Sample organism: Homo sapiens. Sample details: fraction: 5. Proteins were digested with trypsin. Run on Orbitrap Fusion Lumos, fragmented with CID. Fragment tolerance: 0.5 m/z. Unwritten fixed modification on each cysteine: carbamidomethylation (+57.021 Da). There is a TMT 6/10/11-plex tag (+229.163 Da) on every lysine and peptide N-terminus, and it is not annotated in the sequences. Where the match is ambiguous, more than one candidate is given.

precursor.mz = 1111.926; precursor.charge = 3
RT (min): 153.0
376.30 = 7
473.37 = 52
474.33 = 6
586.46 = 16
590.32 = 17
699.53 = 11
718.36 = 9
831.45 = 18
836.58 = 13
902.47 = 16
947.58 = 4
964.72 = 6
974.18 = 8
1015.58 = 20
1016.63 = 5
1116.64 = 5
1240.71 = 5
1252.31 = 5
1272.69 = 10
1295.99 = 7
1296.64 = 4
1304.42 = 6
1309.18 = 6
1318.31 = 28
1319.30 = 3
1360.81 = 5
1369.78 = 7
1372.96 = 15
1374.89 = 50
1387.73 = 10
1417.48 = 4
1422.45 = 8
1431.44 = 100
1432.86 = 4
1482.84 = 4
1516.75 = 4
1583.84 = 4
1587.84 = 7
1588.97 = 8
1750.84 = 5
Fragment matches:
- y(1), 376.30
- y(2), 473.37
- y(2) iso1, 474.33
- y(3), 586.46
- b(4), 590.32
- y(4), 699.53
- b(6), 718.36
- b(7), 831.45
- y(5), 836.58
- b(8), 902.47
- y(6)-17, 947.58
- y(6), 964.72
- b(9), 1015.58
- b(9) iso1, 1016.63
- b(10), 1116.64
- y(8), 1240.71
- y(20)(2+), 1252.31
- b(12), 1272.69
- b(23)(2+), 1318.31
- y(23)(2+), 1372.96
- b(24)(2+), 1374.89
- b(13), 1387.73
- b(25)(2+), 1431.44
- y(10), 1482.84
- b(14), 1516.75
- y(11), 1583.84
- b(15), 1587.84
- b(15) iso1, 1588.97
- b(16), 1750.84
Proposed peptide: SGTDGAIALTGVDEAYTLEEFQHLLPK (confident, 99%)
Modified residues: only the fixed ones | Elemental formula: C144[13C]8H239N33[15N]2O48 | Theoretical neutral mass: 3332.7546 Da | Precursor neutral mass: 3332.756 Da